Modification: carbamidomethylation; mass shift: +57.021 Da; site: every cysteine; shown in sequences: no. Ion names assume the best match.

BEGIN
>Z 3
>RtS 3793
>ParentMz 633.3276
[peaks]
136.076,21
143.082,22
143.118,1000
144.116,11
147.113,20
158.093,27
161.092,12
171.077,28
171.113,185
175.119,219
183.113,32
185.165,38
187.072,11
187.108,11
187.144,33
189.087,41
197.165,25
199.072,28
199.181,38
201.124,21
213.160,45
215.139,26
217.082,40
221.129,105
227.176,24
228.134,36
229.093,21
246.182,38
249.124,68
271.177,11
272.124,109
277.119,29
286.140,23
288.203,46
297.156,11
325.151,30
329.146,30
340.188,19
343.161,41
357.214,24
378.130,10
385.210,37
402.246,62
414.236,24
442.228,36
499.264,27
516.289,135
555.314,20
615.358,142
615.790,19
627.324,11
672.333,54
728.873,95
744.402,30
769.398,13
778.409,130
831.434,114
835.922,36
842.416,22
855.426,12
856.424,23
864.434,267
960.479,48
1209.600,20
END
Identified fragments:
| m/z | ion |
|---|---|
| 143.118 | a2 |
| 158.093 | y1-17 |
| 171.113 | b2 |
| 175.119 | y1 |
| 185.165 | int VL-28 |
| 187.144 | int IT-28 |
| 189.087 | int SE-28 |
| 199.072 | int SE-18 |
| 199.181 | int LI-28 |
| 213.160 | int VL |
| 215.139 | int IT |
| 217.082 | int SE |
| 221.129 | int TF-28 |
| 227.176 | int LI |
| 228.134 | b3 |
| 229.093 | int NN |
| 249.124 | int TF |
| 271.177 | y2-17 |
| 272.124 | int GDV |
| 286.140 | int IGD |
| 288.203 | y2 |
| 325.151 | b4-18 |
| 343.161 | b4 |
| 385.210 | int IGDV |
| 402.246 | y3 |
| 414.236 | a5 |
| 442.228 | b5 |
| 499.264 | y4-17 |
| 516.289 | y4 |
| 555.314 | b6 |
| 615.358 | y5 |
| 615.790 | y10^2 |
| 627.324 | prec-18^3 |
| 672.333 | y11^2 |
| 728.873 | y12^2 |
| 744.402 | y6 |
| 769.398 | y13-18^2 |
| 778.409 | y13^2 |
| 831.434 | y7 |
| 835.922 | y14^2 |
| 855.426 | y15-18^2 |
| 864.434 | y15^2 |
Possible sequences:
- GIGDVLITFESEVNNIR, carrying a sodium ion in place of a proton (+21.982 Da) at an undetermined site (0.90)
Precursor neutral mass: 1896.961 Da

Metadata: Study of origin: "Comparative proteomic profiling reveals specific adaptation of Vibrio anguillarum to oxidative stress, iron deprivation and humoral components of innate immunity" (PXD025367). The material is from Vibrio anguillarum. The digestion used trypsin. Precursors were fragmented using HCD; instrument: Q Exactive.